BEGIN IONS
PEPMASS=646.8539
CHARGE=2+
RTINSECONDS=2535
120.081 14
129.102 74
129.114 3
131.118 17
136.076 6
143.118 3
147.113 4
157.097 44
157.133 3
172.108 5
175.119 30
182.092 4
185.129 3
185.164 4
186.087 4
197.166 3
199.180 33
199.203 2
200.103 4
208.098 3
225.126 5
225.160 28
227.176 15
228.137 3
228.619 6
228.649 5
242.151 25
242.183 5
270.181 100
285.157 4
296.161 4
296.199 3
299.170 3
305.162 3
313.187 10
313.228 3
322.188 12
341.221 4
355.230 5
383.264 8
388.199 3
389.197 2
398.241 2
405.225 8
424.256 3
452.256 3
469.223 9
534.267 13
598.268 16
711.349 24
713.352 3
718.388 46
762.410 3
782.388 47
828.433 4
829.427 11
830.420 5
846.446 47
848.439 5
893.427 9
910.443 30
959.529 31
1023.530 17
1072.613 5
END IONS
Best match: GVILQALEM[+15.9949]FR (99%)
Elemental formula: C58H97N15O16S
Calculated monoisotopic mass: 1291.6958 Da
Error: -2.0 ppm
Explained intensity: 80%
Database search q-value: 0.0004
Protein match: Meprin A subunit (MEP1A, A0A8V0XT72)
Measured neutral mass: 1291.693 Da
Residues the ladder does not order: G1-V2
Annotated peaks: {"y1": 175.119, "y2": 322.188, "y3": 469.223, "y4": 598.268, "y5": 711.349, "y6": 782.388, "y7": 910.443, "y8": 1023.530, "b2": 157.097, "b3": 270.181, "b4": 383.264, "y2-NH3": 305.162, "y3-CH4SO": 405.225, "y4-CH4SO": 534.267, "y6-CH4SO": 718.388, "y7-CH4SO": 846.446, "y7-NH3": 893.427, "y8-CH4SO": 959.529, "y9-CH4SO": 1072.613, "a2": 129.102, "internal-AL-CO": 157.133, "internal-QA-CO": 172.108, "internal-AL": 185.129, "internal-IL-CO": 199.180, "internal-QA": 200.103, "internal-IL": 227.176, "internal-LQ": 242.151, "internal-LQA": 313.187, "imm. F": 120.081, "imm. R": 129.114}

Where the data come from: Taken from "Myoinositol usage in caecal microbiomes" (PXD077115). Organism(s): Gallus gallus. Proteolytic enzyme: trypsin. For these measurements the instrument was Q Exactive HF and fragmentation was done by HCD.